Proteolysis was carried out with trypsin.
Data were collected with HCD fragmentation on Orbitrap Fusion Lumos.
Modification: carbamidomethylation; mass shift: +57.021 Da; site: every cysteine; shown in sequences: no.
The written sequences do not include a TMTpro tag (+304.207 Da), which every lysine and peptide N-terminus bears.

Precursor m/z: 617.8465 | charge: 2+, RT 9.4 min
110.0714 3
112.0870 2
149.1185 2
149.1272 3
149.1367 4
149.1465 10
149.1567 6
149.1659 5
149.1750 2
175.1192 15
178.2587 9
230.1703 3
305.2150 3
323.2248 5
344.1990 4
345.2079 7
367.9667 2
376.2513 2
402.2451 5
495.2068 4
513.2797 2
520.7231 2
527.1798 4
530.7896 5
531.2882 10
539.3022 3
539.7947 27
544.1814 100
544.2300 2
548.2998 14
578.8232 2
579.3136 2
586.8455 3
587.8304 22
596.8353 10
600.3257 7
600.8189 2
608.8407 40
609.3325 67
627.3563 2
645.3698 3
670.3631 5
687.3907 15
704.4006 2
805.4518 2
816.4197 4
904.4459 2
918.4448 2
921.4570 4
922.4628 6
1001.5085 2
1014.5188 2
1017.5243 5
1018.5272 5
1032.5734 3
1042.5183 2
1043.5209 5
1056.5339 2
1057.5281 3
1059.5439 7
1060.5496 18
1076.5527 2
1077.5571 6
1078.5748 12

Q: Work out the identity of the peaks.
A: 175.12: y1; 402.25: y3; 531.29: y4; 687.39: y5; 344.20: y5^2+; 376.25: b1; 548.30: b3; 704.40: b4; 530.79: b7^2+; 513.28: y4-18; 670.36: y5-17; 816.42: b5-17; 608.84: p-18^2+; 609.33: p-17^2+; 112.09: R-17 immonium; 305.22: whole tag

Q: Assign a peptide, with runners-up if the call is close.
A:
- AGDREVQR - 99%

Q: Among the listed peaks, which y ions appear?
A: y1, y3, y4 and y5.

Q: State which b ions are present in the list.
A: b1, b3, b4 and b7.